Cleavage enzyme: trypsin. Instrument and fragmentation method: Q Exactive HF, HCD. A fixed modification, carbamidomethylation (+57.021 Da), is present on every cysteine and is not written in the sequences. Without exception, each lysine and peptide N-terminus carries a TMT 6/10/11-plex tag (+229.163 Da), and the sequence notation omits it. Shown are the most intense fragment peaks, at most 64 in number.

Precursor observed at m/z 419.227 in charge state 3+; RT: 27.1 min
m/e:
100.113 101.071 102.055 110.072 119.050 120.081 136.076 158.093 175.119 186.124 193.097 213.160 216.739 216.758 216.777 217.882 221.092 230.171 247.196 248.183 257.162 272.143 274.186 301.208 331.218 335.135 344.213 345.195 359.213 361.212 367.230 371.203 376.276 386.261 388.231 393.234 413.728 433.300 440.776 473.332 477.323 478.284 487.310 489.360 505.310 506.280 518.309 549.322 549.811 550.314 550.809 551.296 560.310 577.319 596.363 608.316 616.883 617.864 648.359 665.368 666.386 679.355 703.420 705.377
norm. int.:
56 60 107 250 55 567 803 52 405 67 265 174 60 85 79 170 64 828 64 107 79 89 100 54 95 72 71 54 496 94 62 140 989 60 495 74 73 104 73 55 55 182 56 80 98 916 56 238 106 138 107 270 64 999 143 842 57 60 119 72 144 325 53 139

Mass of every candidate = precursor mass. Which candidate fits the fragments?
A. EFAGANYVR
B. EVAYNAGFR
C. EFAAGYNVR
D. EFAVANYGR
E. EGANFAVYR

Result: C, EFAAGYNVR. Matched b and y ion counts: 8 for A, 2 for B, 11 for C, 5 for D and 2 for E.

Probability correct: 0.99
Interpreted peaks:
* 175.119 = y(1)
* 274.186 = y(2)
* 388.231 = y(3)
* 551.296 = y(4)
* 608.316 = y(5)
* 679.355 = y(6)
* 359.213 = b(1)
* 506.280 = b(2)
* 577.319 = b(3)
* 648.359 = b(4)
* 705.377 = b(5)
* 158.093 = y(1)-17
* 257.162 = y(2)-17
* 371.203 = y(3)-17
* 331.218 = a(1)
* 478.284 = a(2)
* 549.322 = a(3)
* 193.097 = internal GY-28
* 221.092 = internal GY
* 335.135 = internal GYN
* 102.055 = imm(E)
* 120.081 = imm(F)
* 136.076 = imm(Y)
* 230.171 = intact tag